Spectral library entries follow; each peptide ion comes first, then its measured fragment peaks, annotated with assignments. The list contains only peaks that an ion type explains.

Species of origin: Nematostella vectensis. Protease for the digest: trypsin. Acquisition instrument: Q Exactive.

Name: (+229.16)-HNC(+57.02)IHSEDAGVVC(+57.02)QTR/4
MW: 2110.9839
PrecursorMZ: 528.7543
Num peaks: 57
101.071 3 imm(Q)
110.071 34 imm(H)
112.087 3 imm(R-NH3)
133.043 12 imm(C(cam))
158.092 6 y1-NH3
175.118 17 y1
193.610 1 y3-H2O(2+)
207.086 1 int(HS-H2O)
217.081 2 int(SE)
225.097 4 int(HS)
230.169 7 tag ion
232.110 2 int(VC(+57.02)-CO)
259.139 4 y2-NH3
260.105 5 int(VC(+57.02))
276.165 10 y2
289.095 7 int(C(+57.02)Q)
314.096 1 int(SED-H2O)
332.108 2 int(SED)
354.140 2 int(HSE)
367.228 4 b1
369.186 3 b4-NH3(2+)
386.213 3 y3-H2O
387.197 7 y3-NH3
390.142 2 int(C(+57.02)QT)
404.224 25 y3
445.723 1 y8(2+)
469.165 5 int(HSED)
481.270 3 b2
546.243 2 y4-H2O
547.227 8 y4-NH3
564.253 100 y4
611.274 3 y11(2+)
613.305 6 a3
641.300 22 b3
663.322 54 y5
726.389 12 a4
754.383 31 b4
762.390 2 y6
819.411 1 y7
863.447 22 a5
891.442 40 b5
950.480 5 a6
960.464 10 b6-H2O
978.474 19 b6
1079.520 6 a7
1089.506 8 b7-H2O
1107.516 14 b7
1204.532 11 b8-H2O
1222.543 74 b8
1265.583 4 a9
1275.569 5 b9-H2O
1293.579 29 b9
1322.603 6 a10
1332.588 11 b10-H2O
1350.600 78 b10
1421.672 6 a11
1449.665 3 b11
Confidence: 99%